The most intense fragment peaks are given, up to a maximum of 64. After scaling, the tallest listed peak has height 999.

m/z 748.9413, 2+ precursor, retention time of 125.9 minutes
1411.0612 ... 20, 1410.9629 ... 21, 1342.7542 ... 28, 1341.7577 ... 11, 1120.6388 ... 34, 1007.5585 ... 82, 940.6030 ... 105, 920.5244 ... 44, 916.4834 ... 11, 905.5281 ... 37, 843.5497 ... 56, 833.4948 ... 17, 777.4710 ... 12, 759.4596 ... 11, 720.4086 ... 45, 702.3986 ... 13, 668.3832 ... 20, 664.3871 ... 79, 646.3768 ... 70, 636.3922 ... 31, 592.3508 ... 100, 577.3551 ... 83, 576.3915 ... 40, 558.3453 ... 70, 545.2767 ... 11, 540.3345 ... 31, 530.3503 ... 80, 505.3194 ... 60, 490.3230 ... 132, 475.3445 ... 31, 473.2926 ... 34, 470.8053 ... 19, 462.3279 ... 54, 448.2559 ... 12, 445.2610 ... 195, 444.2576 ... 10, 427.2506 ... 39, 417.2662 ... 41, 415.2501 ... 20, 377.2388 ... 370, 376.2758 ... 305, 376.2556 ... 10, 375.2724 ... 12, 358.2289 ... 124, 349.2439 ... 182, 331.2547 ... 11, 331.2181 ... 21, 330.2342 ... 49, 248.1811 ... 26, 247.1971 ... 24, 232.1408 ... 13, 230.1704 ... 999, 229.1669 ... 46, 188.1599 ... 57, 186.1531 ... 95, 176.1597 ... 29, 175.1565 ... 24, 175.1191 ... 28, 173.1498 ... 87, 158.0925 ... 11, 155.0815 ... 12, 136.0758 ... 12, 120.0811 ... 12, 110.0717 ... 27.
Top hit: [+229.1629]-FISSIQSEK[+229.1629] - 99%
Modified residues: a TMT 6/10/11-plex tag on the N-terminus and a TMT 6/10/11-plex tag on K9 | Theoretical neutral mass: 1495.8652 Da | Mass error: +1.9 ppm | Intensity explained: 63% | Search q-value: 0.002 | Taxon: Emiliania huxleyi | Observed mass: 1495.868 Da | Cleavage: one end was not made by the enzyme
Ions assigned: 376.28 [y1]; 505.32 [y2]; 592.35 [y3]; 720.41 [y4]; 833.49 [y5]; 920.52 [y6]; 1007.56 [y7]; 1120.64 [y8]; 377.24 [b1]; 490.32 [b2]; 577.36 [b3]; 664.39 [b4]; 777.47 [b5]; 905.53 [b6]; 702.40 [y4-H2O]; 646.38 [b4-H2O]; 759.46 [b5-H2O]; 349.24 [a1]; 462.33 [a2]; 636.39 [a4]; 120.08 [immonium F]; 230.17 [intact tag]

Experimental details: The sample under study is from Emiliania huxleyi. Quantitative TMT proteomics of whole-cell Emiliania huxleyi proteome over a 24 hour light/dark cycle, and comparing calcifying C-cells with non-calcifying N-cells. The design samples time points across the diel cycle. The peptides result from digestion with trypsin. Setup: Q Exactive HF, HCD.